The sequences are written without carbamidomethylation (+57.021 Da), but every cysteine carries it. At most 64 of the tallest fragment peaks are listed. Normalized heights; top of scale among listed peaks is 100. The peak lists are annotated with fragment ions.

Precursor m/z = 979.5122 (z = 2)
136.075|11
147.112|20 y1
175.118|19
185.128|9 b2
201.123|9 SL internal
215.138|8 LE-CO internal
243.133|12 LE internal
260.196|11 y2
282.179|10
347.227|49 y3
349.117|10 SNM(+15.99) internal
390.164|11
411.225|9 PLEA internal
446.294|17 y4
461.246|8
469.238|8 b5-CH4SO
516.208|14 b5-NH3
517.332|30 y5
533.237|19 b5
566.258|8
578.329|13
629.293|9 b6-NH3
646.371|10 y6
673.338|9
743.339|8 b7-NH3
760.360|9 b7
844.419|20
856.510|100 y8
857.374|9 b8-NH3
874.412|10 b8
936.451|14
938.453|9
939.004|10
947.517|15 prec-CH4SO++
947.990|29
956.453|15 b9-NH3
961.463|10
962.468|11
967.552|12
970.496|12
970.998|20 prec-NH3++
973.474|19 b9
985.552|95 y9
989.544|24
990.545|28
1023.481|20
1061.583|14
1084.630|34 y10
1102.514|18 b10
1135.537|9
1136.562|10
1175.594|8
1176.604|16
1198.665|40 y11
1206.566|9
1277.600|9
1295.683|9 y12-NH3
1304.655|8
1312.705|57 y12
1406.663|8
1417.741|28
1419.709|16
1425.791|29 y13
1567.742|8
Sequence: LASNM(+15.99)LNNVEPLEAVSLK
Probability: 99%
Lower-ranked matches: none in contention
Formula: C84H144N22O29S | Monoisotopic mass: 1957.0190 Da | Error: -4.7 ppm | Matched intensity: 63% | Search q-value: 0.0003 | Neutral mass: 1957.010 Da

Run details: Experimental condition: organism: Synechococcus; treatment: cyanophage infection. The protease here was trypsin. Tandem mass spectra were obtained on Q Exactive by means of HCD fragmentation.